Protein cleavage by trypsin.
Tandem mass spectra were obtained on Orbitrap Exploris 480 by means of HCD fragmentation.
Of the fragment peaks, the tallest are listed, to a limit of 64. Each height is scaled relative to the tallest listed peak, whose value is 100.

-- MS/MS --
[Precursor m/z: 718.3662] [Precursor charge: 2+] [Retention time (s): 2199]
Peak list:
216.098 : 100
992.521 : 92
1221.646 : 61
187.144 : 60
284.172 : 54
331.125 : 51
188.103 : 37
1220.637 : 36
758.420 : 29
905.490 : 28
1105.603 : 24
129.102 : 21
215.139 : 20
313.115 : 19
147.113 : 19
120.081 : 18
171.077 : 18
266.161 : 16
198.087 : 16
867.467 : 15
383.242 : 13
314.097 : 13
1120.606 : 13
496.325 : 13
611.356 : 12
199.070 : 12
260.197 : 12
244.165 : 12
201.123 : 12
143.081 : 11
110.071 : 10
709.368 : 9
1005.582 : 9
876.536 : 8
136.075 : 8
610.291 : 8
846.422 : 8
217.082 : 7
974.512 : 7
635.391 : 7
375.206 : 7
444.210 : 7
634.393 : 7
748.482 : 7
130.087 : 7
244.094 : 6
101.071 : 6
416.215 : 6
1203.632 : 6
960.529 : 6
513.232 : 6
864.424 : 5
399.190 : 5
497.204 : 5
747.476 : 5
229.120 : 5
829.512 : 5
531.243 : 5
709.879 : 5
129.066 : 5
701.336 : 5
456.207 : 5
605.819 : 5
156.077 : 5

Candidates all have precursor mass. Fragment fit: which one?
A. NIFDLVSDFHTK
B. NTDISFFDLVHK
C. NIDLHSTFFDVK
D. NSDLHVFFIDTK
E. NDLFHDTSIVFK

Option B, NTDISFFDLVHK. Per candidate, the matched b and y ions number 2 for A, 14 for B, 1 for C, 1 for D and 1 for E.

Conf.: 0.99
Peak annotations: y1 147.113, y2 284.172, y3 383.242, y4 496.325, y5 611.356, y6 758.420, y7 905.490, y8 992.521, y9 1105.603, y10 1220.637, b2 216.098, b3 331.125, b4 444.210, b5 531.243, y1-H2O 129.102, y1-NH3 130.087, y2-H2O 266.161, y8-H2O 974.512, b2-H2O 198.087, b2-NH3 199.070, b3-H2O 313.115, b3-NH3 314.097, b5-H2O 513.232, a2 188.103, a4 416.215, int IS 201.123, int TD 217.082, int DI 229.120, int SFFD 497.204, immonium H 110.071, immonium F 120.081